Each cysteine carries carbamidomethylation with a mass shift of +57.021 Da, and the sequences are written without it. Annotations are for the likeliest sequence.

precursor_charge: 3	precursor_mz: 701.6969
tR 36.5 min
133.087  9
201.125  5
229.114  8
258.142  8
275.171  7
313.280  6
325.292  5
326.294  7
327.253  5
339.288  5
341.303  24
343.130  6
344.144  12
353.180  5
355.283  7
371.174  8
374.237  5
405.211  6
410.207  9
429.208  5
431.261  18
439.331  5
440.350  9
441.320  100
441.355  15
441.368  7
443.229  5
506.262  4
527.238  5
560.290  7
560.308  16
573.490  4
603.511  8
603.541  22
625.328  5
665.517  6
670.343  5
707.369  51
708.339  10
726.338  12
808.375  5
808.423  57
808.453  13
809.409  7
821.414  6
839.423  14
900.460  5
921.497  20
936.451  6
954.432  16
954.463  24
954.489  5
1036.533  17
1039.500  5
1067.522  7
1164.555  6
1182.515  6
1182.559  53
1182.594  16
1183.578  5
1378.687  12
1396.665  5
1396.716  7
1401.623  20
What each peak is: 275.171 -> y(2), 374.237 -> y(3), 431.261 -> y(4), 560.308 -> y(5), 707.369 -> y(6), 808.423 -> y(7), 921.497 -> y(8), 1036.533 -> y(9), 410.207 -> b(5), 726.338 -> b(8), 839.423 -> b(9), 954.463 -> b(10), 1067.522 -> b(11), 1182.559 -> b(12), 1396.716 -> b(14), 258.142 -> y(2)-NH3, 708.339 -> b(8)-H2O, 821.414 -> b(9)-H2O, 936.451 -> b(10)-H2O, 1164.555 -> b(12)-H2O, 1378.687 -> b(14)-H2O, 344.144 -> internal DLD, 353.180 -> internal PGPT
Matches: {"GPGPTSQTLDLDITFEGVQK": 0.99}
Modified residues: none
Elemental formula: C92H147N23O33
Mass error: +7.5 ppm
Share of listed intensity explained: 47%
Backbone bonds with an ion: 12 of 19
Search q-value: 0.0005
Stretches of unproven order: G1-T5, S6-T8, Q19-K20

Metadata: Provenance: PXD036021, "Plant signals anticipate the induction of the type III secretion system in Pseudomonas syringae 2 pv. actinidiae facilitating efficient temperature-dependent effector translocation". The sample was prepared from Pseudomonas syringae. Secretome of Pseudomonas syringae pv. actinidiae biovar 3 was compared after 24 h in hrp-inducing minimal medium with or without kiwifruit or tomato leaf extract. The study asks how plant signals and temperature affect type III secretion and protein secretion. Sample details: material: culture supernatant (secretome); medium: hrp-inducing minimal medium (HIM). The digestion used trypsin. What were the spectra measured on? TripleTOF 5600.